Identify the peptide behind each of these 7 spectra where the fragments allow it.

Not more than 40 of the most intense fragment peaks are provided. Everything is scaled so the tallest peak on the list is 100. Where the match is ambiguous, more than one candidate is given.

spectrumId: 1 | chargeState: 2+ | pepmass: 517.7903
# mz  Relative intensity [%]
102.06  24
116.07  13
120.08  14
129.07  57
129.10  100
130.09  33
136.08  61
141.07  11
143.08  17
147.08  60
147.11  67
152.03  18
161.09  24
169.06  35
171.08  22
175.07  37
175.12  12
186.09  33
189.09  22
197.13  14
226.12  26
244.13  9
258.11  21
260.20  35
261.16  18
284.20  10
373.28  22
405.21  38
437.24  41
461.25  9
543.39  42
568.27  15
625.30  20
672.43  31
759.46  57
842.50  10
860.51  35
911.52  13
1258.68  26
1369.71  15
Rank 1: SSTSEGLLLK
Estimated confidence: very strong, 99%
Mass error: +0.5 ppm
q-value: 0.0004
Taxon: Mus musculus
Order not shown by the fragments: G6-L7
What each peak is: 147.11 y1 | 260.20 y2 | 373.28 y3 | 543.39 y5 | 672.43 y6 | 759.46 y7 | 860.51 y8 | 175.07 b2 | 129.10 y1-H2O | 130.09 y1-NH3 | 842.50 y8-H2O | 258.11 b3-H2O | 147.08 a2 | 284.20 internal GLL | 102.06 Imm-E

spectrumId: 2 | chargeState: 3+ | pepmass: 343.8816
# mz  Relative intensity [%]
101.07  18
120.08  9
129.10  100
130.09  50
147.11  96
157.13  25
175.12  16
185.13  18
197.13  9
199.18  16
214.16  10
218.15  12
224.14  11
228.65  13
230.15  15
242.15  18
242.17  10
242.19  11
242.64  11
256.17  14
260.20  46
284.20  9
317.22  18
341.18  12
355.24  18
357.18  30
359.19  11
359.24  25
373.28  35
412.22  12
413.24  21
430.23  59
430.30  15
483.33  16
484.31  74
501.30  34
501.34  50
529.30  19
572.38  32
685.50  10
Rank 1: TKEAVQLLK
Estimated confidence: very strong, 99%
Mass error: -0.0 ppm
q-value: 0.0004
Taxon: Mus musculus
Order not shown by the fragments: T1-K2
What each peak is: 147.11 y1 | 260.20 y2 | 373.28 y3 | 501.34 y4 | 230.15 b2 | 359.19 b3 | 430.23 b4 | 529.30 b5 | 129.10 y1-H2O | 130.09 y1-NH3 | 242.19 y2-H2O | 483.33 y4-H2O | 484.31 y4-NH3 | 341.18 b3-H2O | 412.22 b4-H2O | 501.30 a5 | 214.16 internal QL-CO | 242.15 internal QL | 355.24 internal QLL | 101.07 Imm-Q

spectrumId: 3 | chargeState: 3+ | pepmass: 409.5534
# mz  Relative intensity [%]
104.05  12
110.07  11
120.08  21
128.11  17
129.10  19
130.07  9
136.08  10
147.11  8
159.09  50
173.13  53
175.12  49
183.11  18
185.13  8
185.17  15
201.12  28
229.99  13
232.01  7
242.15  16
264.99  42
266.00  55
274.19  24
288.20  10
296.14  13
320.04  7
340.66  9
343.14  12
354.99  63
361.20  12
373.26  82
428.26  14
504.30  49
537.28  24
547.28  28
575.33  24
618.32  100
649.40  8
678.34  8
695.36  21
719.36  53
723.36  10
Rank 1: SAHLQWMVVR
Estimated confidence: very strong, 99%
Mass error: -0.5 ppm
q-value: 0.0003
Taxon: Mus musculus
Order not shown by the fragments: S1-H3, L4-Q5
What each peak is: 175.12 y1 | 274.19 y2 | 373.26 y3 | 504.30 y4 | 296.14 b3 | 537.28 b5 | 723.36 b6 | 695.36 a6 | 104.05 Imm-M | 110.07 Imm-H | 159.09 Imm-W

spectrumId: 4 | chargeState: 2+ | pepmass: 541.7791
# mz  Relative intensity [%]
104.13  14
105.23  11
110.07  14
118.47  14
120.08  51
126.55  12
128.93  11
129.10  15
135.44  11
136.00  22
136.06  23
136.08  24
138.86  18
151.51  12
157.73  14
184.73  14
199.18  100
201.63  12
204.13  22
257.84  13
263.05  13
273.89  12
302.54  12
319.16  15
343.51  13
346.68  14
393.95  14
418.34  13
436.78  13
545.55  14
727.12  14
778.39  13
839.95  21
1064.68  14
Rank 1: VHTRM(+15.99)HTGK
Estimated confidence: very weak, 30%
What each peak is: 204.13 y2 | 778.39 b6 | 129.10 y1-H2O | 110.07 Imm-H

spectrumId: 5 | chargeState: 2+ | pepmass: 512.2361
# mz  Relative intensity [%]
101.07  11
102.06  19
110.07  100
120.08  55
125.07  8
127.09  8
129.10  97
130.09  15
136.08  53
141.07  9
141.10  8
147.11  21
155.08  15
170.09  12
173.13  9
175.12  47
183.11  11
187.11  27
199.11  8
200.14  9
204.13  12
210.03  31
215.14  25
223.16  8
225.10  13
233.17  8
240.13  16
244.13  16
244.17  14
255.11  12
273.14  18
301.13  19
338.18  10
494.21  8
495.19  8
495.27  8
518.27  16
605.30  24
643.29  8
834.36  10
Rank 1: no reliable match

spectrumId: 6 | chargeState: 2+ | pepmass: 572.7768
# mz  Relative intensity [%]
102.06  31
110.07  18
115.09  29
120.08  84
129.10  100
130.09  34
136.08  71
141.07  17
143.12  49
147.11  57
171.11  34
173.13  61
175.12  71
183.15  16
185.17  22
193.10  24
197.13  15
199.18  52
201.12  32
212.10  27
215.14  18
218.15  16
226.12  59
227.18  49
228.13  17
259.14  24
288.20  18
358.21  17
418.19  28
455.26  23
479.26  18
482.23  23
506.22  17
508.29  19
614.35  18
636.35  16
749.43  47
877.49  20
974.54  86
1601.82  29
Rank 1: none found

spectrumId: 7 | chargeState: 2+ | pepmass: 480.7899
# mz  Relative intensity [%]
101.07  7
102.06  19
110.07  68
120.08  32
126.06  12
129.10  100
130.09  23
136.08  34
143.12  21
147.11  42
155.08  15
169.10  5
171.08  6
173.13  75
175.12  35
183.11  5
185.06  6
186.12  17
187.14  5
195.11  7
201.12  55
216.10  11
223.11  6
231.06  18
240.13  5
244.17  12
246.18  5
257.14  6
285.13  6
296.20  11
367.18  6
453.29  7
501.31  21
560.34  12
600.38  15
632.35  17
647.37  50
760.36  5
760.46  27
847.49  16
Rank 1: LSLSEGKVK
Estimated confidence: strong, 95%
Mass error: +0.1 ppm
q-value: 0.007
Taxon: Mus musculus
Order not shown by the fragments: E5-K7
What each peak is: 147.11 y1 | 246.18 y2 | 560.34 y5 | 647.37 y6 | 760.46 y7 | 847.49 y8 | 201.12 b2 | 129.10 y1-H2O | 130.09 y1-NH3 | 183.11 b2-H2O | 296.20 b3-H2O | 173.13 a2 | 102.06 Imm-E

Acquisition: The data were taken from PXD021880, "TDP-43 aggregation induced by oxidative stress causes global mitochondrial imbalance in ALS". Source species: Mus musculus. Proteolysis: trypsin. Measured on Q Exactive HF. Fragment peaks have been charge-reduced to 1+ wherever their charge could be determined.